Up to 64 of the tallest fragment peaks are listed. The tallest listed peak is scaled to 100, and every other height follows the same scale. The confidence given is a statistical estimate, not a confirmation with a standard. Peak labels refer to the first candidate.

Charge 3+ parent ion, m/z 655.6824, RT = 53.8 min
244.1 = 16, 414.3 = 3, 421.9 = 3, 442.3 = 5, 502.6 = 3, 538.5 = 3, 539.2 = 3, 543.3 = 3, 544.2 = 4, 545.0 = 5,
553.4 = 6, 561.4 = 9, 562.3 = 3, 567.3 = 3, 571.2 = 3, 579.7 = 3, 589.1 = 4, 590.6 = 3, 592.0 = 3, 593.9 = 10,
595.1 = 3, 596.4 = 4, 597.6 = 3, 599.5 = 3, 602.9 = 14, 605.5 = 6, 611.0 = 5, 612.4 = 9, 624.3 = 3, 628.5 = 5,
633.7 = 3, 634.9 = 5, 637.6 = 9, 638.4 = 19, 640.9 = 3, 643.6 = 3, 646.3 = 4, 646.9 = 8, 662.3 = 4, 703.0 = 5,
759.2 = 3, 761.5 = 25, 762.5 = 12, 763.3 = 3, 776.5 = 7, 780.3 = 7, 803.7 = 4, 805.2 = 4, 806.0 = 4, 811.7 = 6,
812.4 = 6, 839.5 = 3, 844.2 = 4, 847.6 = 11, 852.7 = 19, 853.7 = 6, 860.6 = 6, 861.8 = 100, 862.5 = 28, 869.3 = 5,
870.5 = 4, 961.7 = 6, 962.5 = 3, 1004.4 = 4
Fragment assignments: 244.1 y(2); 414.3 y(4); 561.4 y(5); 662.3 y(6); 761.5 y(7); 860.6 y(8); 961.7 y(9); 862.5 y(16)++; 553.4 b(10)++; 602.9 b(11)++; 703.0 b(13)++; 861.8 b(16)++; 593.9 b(11)-H2O++; 852.7 b(16)-H2O++; 562.3 y(5) isotope; 762.5 y(7) isotope; 962.5 y(9) isotope
ID: LKDQYGAEVTVVTM(+15.99)GLPK [almost certain, 99%]
Molecular formula: C87H145N21O28S
Mass error: -1.8 ppm
Matched intensity: 55%
Bond coverage: 8 of 17
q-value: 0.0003
Protein: Electron transfer flavoprotein small subunit (SAMN02745229_03519, A0A1M6DGJ7)
Protein positions: 48-65
Taxon: Butyrivibrio fibrisolvens
Precursor neutral mass: 1964.025 Da

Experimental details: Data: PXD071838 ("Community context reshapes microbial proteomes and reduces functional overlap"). The digesting enzyme was trypsin. Ion dissociation was performed by CID. Expect fragment mass errors of up to 0.5 m/z.